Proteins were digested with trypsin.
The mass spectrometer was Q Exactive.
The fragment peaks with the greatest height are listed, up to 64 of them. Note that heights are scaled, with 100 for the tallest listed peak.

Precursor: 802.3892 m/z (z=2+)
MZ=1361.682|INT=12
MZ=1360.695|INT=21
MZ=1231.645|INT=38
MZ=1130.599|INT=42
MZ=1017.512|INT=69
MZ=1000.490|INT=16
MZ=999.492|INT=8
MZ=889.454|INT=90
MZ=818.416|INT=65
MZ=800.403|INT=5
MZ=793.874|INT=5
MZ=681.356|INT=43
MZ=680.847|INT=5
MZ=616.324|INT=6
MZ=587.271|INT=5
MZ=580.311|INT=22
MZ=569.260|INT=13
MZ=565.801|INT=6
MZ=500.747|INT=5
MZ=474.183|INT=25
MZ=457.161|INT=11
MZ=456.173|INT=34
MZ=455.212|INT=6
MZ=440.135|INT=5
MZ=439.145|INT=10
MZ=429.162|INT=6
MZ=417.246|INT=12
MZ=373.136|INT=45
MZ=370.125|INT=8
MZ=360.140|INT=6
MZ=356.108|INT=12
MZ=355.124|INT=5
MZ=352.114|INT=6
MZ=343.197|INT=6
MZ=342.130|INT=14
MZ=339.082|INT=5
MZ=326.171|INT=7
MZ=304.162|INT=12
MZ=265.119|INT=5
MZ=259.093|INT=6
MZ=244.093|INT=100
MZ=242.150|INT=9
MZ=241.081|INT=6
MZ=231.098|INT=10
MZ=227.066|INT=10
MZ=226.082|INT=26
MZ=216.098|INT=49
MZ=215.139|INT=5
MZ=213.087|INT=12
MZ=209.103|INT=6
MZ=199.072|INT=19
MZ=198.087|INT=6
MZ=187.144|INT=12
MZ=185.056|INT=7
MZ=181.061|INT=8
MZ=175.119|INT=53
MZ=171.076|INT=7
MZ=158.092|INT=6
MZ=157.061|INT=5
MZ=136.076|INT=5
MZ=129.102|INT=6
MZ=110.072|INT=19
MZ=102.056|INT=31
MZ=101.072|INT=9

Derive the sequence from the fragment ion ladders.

The precursor has m/z 802.3892 and charge 2+, which gives a neutral mass of 1602.764 Da.

Series: y; read from: C-terminus; start: water plus a proton (19.018):
y1 175.119: +156.101 = R
y2 304.162: +129.043 = E
y3 417.246: +113.084 = L/I
y4 580.311: +163.065 = Y
y5 681.356: +101.045 = T
y6 818.416: +137.060 = H
y7 889.454: +71.038 = A
y8 1017.512: +128.058 = Q
y9 1130.599: +113.087 = L/I
y10 1231.645: +101.046 = T
y11 1360.695: +129.050 = E
Final y -> MH+: 243.08 = maybe D + Q, or E + N; order not shown

From a start of one proton (1.007), the b ions read from the N-terminal end:
b2 244.093: +243.086 = maybe D + Q, or E + N, or G + W; order not shown
b3 373.136: +129.043 = E
b4 474.183: +101.047 = T
b5 587.271: +113.088 = L/I

Putting the steps together: <243.086>ETLQAHTYLER. This is not a full sequence. Leu and Ile weigh the same, so both are written L.

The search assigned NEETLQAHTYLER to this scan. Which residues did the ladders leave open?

243.086: NE, 243.086 by calculation
Its calculated mass is 1602.764 Da, and the precursor gives 1602.764.

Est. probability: 99%
Fragment annotation: 175.12 y1 +R, 304.16 y2 +E, 417.25 y3 +L, 580.31 y4 +Y, 681.36 y5 +T, 818.42 y6 +H, 889.45 y7 +A, 1017.51 y8 +Q, 1130.60 y9 +L, 565.80 y9 2+, 1231.65 y10 +T, 616.32 y10 2+, 1360.70 y11 +E, 680.85 y11 2+, 244.09 b2 +NE, 373.14 b3 +E, 474.18 b4 +T, 587.27 b5 +L, 158.09 y1-NH3, 800.40 y6-H2O, 1000.49 y8-NH3, 500.75 y8-NH3 2+, 226.08 b2-H2O, 227.07 b2-NH3, 355.12 b3-H2O, 356.11 b3-NH3, 456.17 b4-H2O, 457.16 b4-NH3, 569.26 b5-H2O, 216.10 a2, 793.87 prec-NH3 2+, 187.14 internal TL-CO, 209.10 internal AH, 213.09 internal ET-H2O, 215.14 internal TL, 231.10 internal ET, 241.08 internal EE-H2O, 242.15 internal LQ, 259.09 internal EE, 265.12 internal TY, 342.13 internal EET-H2O, 343.20 internal TLQ, 360.14 internal EET, 101.07 imm. Q, 102.06 imm. E, 110.07 imm. H, 136.08 imm. Y